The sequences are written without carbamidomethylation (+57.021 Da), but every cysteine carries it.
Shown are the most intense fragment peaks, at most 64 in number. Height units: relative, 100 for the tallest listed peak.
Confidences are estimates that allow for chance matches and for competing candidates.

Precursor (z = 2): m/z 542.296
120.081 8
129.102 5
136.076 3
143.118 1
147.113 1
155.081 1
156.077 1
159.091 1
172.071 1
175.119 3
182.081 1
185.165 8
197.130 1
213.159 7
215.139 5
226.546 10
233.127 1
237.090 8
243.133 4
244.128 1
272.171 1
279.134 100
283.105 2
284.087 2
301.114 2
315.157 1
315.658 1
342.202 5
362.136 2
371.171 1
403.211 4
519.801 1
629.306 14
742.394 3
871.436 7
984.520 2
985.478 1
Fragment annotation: y5 at 629.31, a2 at 185.17, y7 at 871.44, b2 at 213.16, b3 at 342.20, y3 at 403.21, y1 at 175.12, y6 at 742.39, y8 at 984.52, y2 at 272.17, y5 2+ at 315.16
Peptide call: VLEIPEMPR [0.99]
Modifications: none; Elemental formula: C48H82N12O14S; Calculated monoisotopic mass: 1082.5794 Da; Share of listed intensity explained: 24%; Backbone bonds with an ion: 7 of 8; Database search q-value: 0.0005; From protein: Phosphoesterase (CBS1_05365, A0ABX5QRW8); Location: 82-90; Organism: Fervidobacterium changbaicum; Order not fixed by the main ion series: P5-E6

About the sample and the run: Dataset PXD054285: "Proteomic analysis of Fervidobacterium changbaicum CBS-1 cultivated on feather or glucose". Organism(s): Fervidobacterium changbaicum. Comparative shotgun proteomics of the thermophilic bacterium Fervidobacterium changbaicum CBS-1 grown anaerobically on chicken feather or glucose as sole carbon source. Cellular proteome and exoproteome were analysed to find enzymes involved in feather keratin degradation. The sample was digested using trypsin. MS used: Orbitrap Exploris 480.